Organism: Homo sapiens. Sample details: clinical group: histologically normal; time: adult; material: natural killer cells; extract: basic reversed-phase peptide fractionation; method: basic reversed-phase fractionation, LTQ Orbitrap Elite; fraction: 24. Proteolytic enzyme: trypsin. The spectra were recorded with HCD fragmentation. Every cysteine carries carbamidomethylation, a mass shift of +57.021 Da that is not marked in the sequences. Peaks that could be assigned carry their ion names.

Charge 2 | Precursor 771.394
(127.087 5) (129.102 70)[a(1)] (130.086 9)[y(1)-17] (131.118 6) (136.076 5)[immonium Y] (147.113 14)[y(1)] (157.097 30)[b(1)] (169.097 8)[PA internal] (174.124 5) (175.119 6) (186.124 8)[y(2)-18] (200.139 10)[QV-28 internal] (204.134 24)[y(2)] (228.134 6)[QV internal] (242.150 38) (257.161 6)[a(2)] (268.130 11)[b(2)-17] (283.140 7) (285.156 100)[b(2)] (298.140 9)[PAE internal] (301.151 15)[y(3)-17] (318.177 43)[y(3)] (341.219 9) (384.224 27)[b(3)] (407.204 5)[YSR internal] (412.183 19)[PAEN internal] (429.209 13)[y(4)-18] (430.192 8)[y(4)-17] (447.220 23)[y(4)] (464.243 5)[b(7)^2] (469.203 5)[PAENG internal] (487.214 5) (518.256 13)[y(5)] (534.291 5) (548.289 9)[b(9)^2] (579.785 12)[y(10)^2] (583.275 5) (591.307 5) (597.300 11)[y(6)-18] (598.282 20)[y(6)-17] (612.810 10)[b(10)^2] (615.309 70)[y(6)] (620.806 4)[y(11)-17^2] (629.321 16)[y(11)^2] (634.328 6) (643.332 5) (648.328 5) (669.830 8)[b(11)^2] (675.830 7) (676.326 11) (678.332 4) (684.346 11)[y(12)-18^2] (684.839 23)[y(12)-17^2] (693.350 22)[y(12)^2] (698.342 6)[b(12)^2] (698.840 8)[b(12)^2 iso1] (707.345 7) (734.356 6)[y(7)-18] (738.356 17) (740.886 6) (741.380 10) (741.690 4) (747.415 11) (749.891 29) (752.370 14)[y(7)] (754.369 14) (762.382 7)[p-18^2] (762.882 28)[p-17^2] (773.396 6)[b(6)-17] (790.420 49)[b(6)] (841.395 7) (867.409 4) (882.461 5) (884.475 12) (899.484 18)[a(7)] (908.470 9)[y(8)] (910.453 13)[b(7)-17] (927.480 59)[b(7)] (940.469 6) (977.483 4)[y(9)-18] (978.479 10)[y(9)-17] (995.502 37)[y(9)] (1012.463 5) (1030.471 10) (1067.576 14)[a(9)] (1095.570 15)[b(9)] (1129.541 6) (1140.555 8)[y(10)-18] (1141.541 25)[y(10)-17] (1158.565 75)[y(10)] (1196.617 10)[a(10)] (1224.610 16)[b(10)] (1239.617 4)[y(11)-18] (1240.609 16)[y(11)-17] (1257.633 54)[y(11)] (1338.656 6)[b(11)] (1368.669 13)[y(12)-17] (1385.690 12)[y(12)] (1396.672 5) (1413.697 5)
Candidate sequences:
#1 (+43.01)-IQVYSRHPAENGK: 0.99
Mods: carbamylation on the N-terminus
Molecular formula: C66H104N22O21
Calculated mass: 1540.7746 Da
Bond coverage: 12 of 12
Organism: Homo sapiens
Observed mass: 1540.773 Da
Order not shown by the fragments: none